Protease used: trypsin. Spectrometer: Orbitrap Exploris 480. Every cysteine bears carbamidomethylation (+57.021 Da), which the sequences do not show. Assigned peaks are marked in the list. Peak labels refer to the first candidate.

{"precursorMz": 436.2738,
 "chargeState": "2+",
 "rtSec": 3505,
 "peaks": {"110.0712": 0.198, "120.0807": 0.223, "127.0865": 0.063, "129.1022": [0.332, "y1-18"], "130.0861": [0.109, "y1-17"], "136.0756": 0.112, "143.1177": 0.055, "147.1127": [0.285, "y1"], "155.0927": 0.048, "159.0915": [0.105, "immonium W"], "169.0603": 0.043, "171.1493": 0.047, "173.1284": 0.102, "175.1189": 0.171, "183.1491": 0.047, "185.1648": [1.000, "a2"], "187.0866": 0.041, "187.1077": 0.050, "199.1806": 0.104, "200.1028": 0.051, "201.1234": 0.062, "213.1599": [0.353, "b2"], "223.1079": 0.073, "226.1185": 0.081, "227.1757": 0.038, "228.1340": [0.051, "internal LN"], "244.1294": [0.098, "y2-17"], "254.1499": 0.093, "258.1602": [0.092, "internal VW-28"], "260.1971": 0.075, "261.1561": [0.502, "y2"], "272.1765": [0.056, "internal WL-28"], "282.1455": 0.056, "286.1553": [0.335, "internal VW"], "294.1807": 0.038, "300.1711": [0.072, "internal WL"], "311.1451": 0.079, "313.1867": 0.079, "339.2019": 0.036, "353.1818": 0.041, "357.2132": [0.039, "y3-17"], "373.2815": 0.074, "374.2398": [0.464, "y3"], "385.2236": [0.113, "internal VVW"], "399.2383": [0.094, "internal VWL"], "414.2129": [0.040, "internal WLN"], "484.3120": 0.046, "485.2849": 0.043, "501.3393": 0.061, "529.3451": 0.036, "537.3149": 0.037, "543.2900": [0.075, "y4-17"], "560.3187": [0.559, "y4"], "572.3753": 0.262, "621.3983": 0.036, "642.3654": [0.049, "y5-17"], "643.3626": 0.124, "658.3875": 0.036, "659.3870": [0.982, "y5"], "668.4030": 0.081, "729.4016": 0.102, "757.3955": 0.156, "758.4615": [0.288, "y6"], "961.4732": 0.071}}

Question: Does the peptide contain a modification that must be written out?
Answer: No, none.

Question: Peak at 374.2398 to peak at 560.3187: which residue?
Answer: The two peaks differ by 186.0789; this matches tryptophan (W), residue mass 186.0793.

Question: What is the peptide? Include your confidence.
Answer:
  IVVWLNK: confident